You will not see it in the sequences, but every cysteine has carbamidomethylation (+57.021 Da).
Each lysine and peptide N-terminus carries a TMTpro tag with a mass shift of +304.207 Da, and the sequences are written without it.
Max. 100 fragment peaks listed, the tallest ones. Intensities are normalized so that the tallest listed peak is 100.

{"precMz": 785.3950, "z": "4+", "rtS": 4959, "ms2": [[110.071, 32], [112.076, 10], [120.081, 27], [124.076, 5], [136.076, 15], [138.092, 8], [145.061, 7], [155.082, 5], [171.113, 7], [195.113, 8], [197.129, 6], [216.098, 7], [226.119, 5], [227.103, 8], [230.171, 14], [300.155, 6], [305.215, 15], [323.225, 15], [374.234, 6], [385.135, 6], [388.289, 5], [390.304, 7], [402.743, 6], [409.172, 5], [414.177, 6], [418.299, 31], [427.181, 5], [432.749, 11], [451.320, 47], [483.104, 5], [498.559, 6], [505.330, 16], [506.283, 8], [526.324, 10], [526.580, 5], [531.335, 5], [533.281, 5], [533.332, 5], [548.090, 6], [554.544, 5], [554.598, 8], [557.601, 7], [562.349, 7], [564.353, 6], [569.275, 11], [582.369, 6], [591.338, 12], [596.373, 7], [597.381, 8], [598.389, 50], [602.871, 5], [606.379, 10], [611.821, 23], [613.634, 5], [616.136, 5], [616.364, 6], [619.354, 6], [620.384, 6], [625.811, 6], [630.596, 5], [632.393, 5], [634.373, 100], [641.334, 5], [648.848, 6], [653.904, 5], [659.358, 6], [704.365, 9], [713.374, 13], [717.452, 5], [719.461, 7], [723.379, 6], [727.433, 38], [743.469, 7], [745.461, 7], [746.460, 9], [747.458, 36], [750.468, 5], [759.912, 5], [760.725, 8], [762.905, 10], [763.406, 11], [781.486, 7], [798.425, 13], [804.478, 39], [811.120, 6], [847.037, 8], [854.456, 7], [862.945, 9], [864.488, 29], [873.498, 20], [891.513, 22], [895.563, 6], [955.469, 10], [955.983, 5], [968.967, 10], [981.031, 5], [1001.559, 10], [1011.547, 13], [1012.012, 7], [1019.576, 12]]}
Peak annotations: 451.320: y1, 598.389: y2, 727.433: y3, 864.488: y4, 432.749: y4^2+, 506.283: y5^2+, 591.338: y7^2+, 648.848: y8^2+, 713.374: y9^2+, 762.905: y10^2+, 798.425: y11^2+, 862.945: y12^2+, 418.299: b1, 505.330: b2, 634.373: b3, 747.458: b4, 804.478: b5, 891.513: b6, 1019.576: b7, 704.365: y9-H2O^2+, 616.364: b3-H2O, 873.498: b6-H2O, 1001.559: b7-H2O, 390.304: a1, 606.379: a3, 719.461: a4, 145.061: int. GS, 171.113: int. LG, 216.098: int. SQ, 300.155: int. ELG, 414.177: int. FHE, 110.071: imm H, 120.081: imm F, 305.215: intact tag, 763.406: y10^2+ iso1
Best hit: ISELGSQLS[Phospho]DEAVEDGLFHEFK
Estimated confidence: almost certain
Runners-up: none
Modified residues: phosphorylation on S9
Formula: C124[13C]14H215N28[15N]4O48P
Calculated monoisotopic mass: 3137.5455 Da
Mass error: +1.7 ppm
Matched intensity: 60%
Bond coverage: 18 of 21
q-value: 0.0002
Protein: RNA-binding protein 15 (RBM15, Q96T37)
Order not fixed by the main ion series: L8-D10, G16-L17

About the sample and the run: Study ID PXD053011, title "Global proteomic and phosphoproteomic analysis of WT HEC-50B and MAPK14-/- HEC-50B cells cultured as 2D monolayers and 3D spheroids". The origin of the sample is Homo sapiens. The sample: strain: HEC-50B; material: cells; time: 12 days culture; extract: phosphopeptides (Fe-NTA enrichment); mixed conditions: wild type and MAPK14 knockout, 2D monolayer and 3D spheroid; fraction: 3. Digestion enzyme: trypsin. The fragmentation method was HCD, and the measurements were made on Orbitrap Exploris 480.